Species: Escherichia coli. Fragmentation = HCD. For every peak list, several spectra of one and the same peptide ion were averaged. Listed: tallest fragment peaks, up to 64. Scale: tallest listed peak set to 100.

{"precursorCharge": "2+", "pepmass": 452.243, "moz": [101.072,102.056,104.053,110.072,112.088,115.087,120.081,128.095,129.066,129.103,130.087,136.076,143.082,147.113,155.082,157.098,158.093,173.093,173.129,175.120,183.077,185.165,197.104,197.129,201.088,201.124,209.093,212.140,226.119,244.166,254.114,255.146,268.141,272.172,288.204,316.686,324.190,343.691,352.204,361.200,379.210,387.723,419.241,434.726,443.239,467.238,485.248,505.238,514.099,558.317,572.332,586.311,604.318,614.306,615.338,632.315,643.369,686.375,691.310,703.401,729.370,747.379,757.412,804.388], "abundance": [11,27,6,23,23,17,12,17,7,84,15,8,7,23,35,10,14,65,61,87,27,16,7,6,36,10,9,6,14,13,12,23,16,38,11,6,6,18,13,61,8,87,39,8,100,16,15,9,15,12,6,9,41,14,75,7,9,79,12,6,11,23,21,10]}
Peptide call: EAAGRFPR (prob. 99%)
Mods: none
Elemental formula: C39H62N14O11
Monoisotopic mass: 902.4722 Da
Backbone bonds with an ion: 6 of 7
Taxon: Escherichia coli
Fragment assignments:
* 101.072 = int AG-CO
* 102.056 = a1
* 112.088 = imm. R-NH3
* 115.087 = int AA-CO
* 120.081 = imm. F
* 129.066 = int AG
* 143.082 = int AA
* 158.093 = y1-NH3
* 173.093 = a2
* 175.120 = y1
* 183.077 = b2-H2O
* 201.088 = b2
* 254.114 = b3-H2O
* 255.146 = y2-NH3
* 272.172 = y2
* 316.686 = y5^2
* 343.691 = y6-NH3^2
* 352.204 = y6^2
* 361.200 = int GRF
* 379.210 = y7-NH3^2
* 387.723 = y7^2
* 419.241 = y3
* 443.239 = precursor-H2O^2
* 467.238 = b5-H2O
* 485.248 = b5
* 558.317 = y4-NH3
* 604.318 = a6
* 614.306 = b6-H2O
* 615.338 = y5-NH3
* 632.315 = b6
* 686.375 = y6-NH3
* 703.401 = y6
* 729.370 = b7
* 757.412 = y7-NH3